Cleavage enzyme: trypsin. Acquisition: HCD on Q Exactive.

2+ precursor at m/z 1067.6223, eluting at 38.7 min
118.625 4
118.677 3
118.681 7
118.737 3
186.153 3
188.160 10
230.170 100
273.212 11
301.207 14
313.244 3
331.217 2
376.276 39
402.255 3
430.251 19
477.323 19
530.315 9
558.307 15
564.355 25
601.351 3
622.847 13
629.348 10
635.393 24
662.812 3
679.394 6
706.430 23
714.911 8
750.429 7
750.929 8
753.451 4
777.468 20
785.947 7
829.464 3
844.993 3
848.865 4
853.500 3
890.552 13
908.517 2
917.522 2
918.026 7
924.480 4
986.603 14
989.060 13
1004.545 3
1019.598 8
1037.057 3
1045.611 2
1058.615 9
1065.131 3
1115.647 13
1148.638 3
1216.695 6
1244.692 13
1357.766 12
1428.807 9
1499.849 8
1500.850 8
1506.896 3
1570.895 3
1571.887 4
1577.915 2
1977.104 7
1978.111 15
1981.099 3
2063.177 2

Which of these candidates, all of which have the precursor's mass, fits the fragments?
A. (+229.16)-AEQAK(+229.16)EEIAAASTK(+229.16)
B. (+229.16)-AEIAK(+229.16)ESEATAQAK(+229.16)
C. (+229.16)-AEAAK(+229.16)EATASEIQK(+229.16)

(+229.16)-AEQAK(+229.16)EEIAAASTK(+229.16), candidate A.

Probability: 99%
Matched peaks: [(230.170, "whole tag"), (376.276, "y1"), (564.355, "y3"), (635.393, "y4"), (706.430, "y5"), (777.468, "y6"), (477.323, "y2"), (430.251, "b2"), (558.307, "b3"), (301.207, "b1"), (986.603, "b5"), (1244.692, "b7"), (622.847, "b7 2+"), (1115.647, "b6"), (890.552, "y7"), (1357.766, "b8"), (273.212, "a1"), (629.348, "b4"), (1428.807, "b9"), (530.315, "a3"), (1058.615, "precursor-H2O 2+"), (714.911, "b9 2+"), (1019.598, "y8"), (1500.850, "b10 isotope"), (1499.849, "b10"), (750.929, "b10 2+ isotope"), (750.429, "b10 2+"), (785.947, "b11 2+"), (1216.695, "a7"), (679.394, "b8 2+"), (753.451, "y10 2+"), (1571.887, "b11 isotope"), (1148.638, "y9"), (402.255, "a2"), (1570.895, "b11"), (601.351, "a4"), (829.464, "b12 2+"), (908.517, "y13-H2O 2+"), (917.522, "y13 2+")]